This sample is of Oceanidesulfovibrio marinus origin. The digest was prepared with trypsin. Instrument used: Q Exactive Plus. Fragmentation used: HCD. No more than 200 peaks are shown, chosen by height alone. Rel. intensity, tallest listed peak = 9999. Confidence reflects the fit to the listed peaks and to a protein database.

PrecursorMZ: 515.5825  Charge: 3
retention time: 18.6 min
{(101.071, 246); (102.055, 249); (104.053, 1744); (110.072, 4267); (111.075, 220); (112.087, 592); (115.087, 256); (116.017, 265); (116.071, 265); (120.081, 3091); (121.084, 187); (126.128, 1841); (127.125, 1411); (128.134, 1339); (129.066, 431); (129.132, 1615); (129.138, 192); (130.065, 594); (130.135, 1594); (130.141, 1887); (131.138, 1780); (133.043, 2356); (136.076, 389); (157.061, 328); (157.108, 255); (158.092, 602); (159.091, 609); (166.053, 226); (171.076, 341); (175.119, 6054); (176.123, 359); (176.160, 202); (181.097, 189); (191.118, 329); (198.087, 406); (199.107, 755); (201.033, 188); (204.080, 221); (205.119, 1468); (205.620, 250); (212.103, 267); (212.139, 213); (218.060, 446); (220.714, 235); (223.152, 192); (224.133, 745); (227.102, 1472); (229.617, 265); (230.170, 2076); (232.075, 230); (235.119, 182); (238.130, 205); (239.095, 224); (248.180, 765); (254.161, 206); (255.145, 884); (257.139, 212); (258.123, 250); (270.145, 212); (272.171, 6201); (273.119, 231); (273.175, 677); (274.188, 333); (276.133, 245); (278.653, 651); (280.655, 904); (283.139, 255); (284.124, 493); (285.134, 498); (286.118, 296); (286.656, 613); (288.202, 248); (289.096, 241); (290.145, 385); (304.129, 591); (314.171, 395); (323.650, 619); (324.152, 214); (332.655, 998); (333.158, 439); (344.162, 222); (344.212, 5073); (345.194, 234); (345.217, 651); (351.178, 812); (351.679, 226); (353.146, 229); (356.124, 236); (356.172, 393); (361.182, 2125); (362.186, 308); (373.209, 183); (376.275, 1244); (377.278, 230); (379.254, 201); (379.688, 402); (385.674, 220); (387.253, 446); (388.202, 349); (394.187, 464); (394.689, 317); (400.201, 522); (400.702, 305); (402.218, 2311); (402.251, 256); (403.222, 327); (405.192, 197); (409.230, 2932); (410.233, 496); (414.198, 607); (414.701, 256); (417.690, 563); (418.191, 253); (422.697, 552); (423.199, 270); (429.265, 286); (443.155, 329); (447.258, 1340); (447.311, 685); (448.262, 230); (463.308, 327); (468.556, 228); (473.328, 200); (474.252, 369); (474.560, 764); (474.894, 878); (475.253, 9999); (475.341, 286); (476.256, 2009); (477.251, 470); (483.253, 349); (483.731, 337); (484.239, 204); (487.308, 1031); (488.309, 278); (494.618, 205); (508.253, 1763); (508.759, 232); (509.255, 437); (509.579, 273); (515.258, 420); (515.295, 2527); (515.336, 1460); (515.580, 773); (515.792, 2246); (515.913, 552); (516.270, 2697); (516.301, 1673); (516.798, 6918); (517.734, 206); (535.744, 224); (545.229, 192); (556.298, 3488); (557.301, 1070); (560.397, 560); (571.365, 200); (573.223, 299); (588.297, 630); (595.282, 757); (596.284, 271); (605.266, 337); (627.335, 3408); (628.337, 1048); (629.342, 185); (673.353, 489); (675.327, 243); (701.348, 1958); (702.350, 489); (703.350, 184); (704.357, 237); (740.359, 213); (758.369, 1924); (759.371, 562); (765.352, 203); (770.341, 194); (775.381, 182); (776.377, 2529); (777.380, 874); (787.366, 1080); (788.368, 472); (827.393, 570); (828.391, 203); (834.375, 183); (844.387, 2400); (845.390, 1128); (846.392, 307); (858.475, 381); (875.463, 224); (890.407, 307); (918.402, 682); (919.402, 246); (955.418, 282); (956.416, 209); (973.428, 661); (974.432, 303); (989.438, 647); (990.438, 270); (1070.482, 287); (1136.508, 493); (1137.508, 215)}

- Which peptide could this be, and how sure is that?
  (tmt)-NMPEGC(cam)AFHPR
Assignment confidence: 0.99

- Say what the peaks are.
  - E immonium, 102.06
- M immonium, 104.05
- H immonium, 110.07
- H immonium isotope, 111.08
- R-NH3 immonium, 112.09
- F immonium, 120.08
- F immonium isotope, 121.08
- reporter, 126.13
- reporter, 127.13
- reporter, 128.13
- reporter, 129.13
- reporter, 129.14
- reporter, 130.14
- reporter, 130.14
- reporter, 131.14
- C(cam) immonium, 133.04
- y1-H2O, 157.11
- y1-NH3, 158.09
- y1, 175.12
- y1 isotope, 176.12
- int PE-CO, 199.11
- int C(cam)A-CO, 204.08
- y3^2, 205.12
- y3^2 isotope, 205.62
- int GC(cam), 218.06
- int PE, 227.10
- tag ion, 230.17
- int C(cam)A, 232.08
- int HP, 235.12
- y2-H2O, 254.16
- y2-NH3, 255.15
- int FH-CO, 257.14
- y2, 272.17
- y2 isotope, 273.18
- y4^2, 278.65
- int PEG, 284.12
- int FH, 285.13
- int GC(cam)A, 289.10
- y5^2, 314.17
- b1, 344.21
- b1 isotope, 345.22
- int AFH, 356.17
- y6-NH3^2, 385.67
- y6^2, 394.19
- y6^2 isotope, 394.69
- y3, 409.23
- y3 isotope, 410.23
- y7^2, 422.70
- y7^2 isotope, 423.20
- a2, 447.26
- a2 isotope, 448.26
- b2, 475.25
- b2 isotope, 476.26
- precursor-H2O^3, 509.58
- precursor^3, 515.58
- precursor^3 isotope, 515.91
- y9^2, 535.74
- y4, 556.30
- y4 isotope, 557.30
- y5, 627.34
- y5 isotope, 628.34
- y5 2nd isotope, 629.34
- a4, 673.35
- b4, 701.35
- b4 isotope, 702.35
- b4 2nd isotope, 703.35
- b5-H2O, 740.36
- b5, 758.37
- b5 isotope, 759.37
- y6-NH3, 770.34
- y6, 787.37
- y6 isotope, 788.37
- y7, 844.39
- y7 isotope, 845.39
- y7 2nd isotope, 846.39
- a6, 890.41
- b6, 918.40
- b6 isotope, 919.40
- y8-H2O, 955.42
- y8-H2O isotope, 956.42
- y8, 973.43
- y8 isotope, 974.43
- b7, 989.44
- b7 isotope, 990.44
- y9, 1070.48
- b8, 1136.51
- b8 isotope, 1137.51

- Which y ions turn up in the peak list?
  y1, y2, y3, y4, y5, y6, y7, y8 and y9.

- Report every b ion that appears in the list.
  b1, b2, b4, b5, b6, b7 and b8.

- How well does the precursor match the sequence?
  Theory gives m/z 515.5815; the error is then +1.9 ppm.

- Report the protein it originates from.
  ABC transporter ATP-binding protein (DQK91_19540, A0A6P1ZCY3), residues 287 to 297.